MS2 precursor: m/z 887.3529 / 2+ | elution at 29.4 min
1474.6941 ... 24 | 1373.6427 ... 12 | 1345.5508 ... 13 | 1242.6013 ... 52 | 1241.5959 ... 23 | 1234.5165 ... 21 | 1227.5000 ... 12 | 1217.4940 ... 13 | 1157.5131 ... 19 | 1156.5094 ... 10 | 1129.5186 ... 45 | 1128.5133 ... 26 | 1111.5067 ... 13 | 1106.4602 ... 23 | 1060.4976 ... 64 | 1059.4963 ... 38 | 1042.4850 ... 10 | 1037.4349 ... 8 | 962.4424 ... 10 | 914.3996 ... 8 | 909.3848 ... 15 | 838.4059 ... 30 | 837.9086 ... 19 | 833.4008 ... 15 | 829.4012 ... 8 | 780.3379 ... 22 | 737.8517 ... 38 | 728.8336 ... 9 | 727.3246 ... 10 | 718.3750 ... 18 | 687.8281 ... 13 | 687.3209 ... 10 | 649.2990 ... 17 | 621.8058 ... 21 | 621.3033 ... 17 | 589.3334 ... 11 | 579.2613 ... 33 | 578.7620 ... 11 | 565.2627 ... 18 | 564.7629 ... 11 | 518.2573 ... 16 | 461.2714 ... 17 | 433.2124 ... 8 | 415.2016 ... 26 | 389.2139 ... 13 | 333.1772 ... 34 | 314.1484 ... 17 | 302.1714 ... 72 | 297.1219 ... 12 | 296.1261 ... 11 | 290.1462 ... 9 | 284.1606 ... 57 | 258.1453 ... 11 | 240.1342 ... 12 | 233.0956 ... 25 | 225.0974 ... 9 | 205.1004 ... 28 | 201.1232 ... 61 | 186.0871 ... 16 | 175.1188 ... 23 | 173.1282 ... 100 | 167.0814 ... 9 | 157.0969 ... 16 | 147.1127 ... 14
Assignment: GAGQQQS(ph)QEMMEVDR
Probability correct: 99%
Mods: phosphorylation on S7 | Formula: C65H109N22O30PS2 | Mass error: +3.0 ppm | Backbone bonds with an ion: 10 of 14 | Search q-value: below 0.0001 | Species: Mus musculus | Measured neutral mass: 1772.691 Da | Order not fixed by the main ion series: G1-G3, Q5-S7
Assigned peaks: 175.1188: y1, 1106.4602: y9-H3PO4, 780.3379: y6, 1234.5165: y10-H3PO4, 314.1484: b4, 649.2990: y5, 518.2573: y4, 186.0871: b3, 909.3848: y7, 389.2139: y3, 297.1219: b4-NH3, 290.1462: y2, 1037.4349: y8

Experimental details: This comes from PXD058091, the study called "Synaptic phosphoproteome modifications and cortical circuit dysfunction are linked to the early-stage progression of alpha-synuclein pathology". The sample was taken from Mus musculus. Conditions of this sample: strain: C57; material: sensorimotor cortex homogenate; treatment: monomeric alpha-synuclein (control); time: 3 months post-injection; extract: phosphopeptide enrichment (PolyMAC). Digestion was done with trypsin. Instrument and fragmentation method: Orbitrap Fusion Lumos, HCD.